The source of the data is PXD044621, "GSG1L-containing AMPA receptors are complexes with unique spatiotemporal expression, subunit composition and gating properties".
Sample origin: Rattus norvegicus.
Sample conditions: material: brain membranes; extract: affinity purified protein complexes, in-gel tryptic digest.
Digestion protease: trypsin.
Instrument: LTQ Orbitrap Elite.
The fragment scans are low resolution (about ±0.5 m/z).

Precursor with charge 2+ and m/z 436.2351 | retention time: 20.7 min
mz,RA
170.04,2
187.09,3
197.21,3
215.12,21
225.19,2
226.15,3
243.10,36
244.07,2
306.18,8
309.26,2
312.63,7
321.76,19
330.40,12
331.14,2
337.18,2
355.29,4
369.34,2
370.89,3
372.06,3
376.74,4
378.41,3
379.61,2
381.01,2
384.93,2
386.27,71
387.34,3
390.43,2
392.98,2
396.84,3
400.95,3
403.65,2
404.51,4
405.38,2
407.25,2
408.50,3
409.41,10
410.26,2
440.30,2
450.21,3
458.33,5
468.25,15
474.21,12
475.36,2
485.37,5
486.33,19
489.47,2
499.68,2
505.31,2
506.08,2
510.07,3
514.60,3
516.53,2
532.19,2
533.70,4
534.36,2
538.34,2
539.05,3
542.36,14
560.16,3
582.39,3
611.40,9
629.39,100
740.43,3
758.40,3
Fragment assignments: y(3) +PNR 386.27, y(4) +V 485.37, y(5) +G 542.36, y(6) +S 629.39, y(7) +E 758.40, b(2) +LE 243.10, b(3) +S 330.40, b(5) +GV 486.33, y(6)-H2O 611.40, y(6)-H2O++ 306.18, y(7)-H2O 740.43, b(2)-H2O 225.19, b(5)-H2O 468.25, a(2) 215.12, a(5) 458.33
Peptide matches:
  LESGVPNR, very high
Modifications: none; Chemical formula: C36H62N12O13; Monoisotopic mass: 870.4559 Da; Error: -0.3 ppm; Precursor neutral mass: 870.456 Da; Stretches of unproven order: P6-R8